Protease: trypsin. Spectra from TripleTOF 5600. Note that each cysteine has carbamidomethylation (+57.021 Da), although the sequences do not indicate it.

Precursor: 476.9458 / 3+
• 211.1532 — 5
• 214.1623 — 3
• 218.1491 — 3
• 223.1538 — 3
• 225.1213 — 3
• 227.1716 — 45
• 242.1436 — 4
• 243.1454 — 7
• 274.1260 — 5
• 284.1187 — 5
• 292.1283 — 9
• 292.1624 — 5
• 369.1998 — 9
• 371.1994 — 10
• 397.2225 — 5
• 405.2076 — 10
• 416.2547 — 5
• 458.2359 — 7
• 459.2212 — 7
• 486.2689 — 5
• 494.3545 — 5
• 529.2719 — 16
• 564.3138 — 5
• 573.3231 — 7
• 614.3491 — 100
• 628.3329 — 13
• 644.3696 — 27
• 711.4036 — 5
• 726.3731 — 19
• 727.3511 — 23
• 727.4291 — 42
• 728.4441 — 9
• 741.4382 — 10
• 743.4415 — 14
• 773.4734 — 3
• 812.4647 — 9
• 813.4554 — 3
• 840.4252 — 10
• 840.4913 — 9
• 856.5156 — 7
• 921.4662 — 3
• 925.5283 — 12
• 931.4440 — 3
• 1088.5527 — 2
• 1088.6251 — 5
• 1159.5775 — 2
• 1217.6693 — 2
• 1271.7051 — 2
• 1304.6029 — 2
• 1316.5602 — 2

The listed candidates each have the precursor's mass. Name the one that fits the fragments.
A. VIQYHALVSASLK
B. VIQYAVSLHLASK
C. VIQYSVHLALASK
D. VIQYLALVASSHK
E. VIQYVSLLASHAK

Option D. Counting the matched b and y ions gives 2 for A, 2 for B, 2 for C, 8 for D and 3 for E.

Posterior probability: 99%
Ion assignments: y3+ = 371.1994, y4+ = 458.2359, b4-H2O+ = 486.2689, y5+ = 529.2719, y6+ = 628.3329, y7+ = 741.4382, y8+ = 812.4647, y9+ = 925.5283, y10+ = 1088.6251